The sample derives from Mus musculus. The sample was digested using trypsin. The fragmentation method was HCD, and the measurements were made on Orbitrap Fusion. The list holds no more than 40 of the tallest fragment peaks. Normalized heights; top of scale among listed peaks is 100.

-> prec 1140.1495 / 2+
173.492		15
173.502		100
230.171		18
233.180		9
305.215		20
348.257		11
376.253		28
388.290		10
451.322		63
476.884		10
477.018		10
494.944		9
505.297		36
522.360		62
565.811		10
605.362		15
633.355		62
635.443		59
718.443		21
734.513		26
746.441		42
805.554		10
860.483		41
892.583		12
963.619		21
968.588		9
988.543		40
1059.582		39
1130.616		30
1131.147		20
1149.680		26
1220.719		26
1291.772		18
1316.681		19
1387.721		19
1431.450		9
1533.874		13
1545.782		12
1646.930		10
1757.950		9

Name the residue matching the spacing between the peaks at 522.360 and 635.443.
A difference of 113.083 is observed; it matches leucine or isoleucine (L/I), residue mass 113.084.

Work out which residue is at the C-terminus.
Lysine, K.

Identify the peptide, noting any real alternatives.
[TMTpro]-AEQINQAAGEASAVLAK[TMTpro] (prob. 0.99)

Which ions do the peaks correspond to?
y1 (451.32), b3 (633.36), y2 (522.36), y3 (635.44), b4 (746.44), b5 (860.48), b6 (988.54), b7 (1059.58), b2 (505.30), b8 (1130.62), b1 (376.25), y9 (1149.68), y4 (734.51), y10 (1220.72), y7 (963.62), a4 (718.44), p-18^2 (1131.15), cleaved tag (305.22), b11 (1387.72), b10 (1316.68), y11 (1291.77), a3 (605.36), y13 (1533.87), y6 (892.58), b13 (1545.78), a1 (348.26), y5 (805.55), b15 (1757.95)

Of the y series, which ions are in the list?
y1, y2, y3, y4, y5, y6, y7, y9, y10, y11 and y13.

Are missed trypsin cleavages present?
The peptide contains none.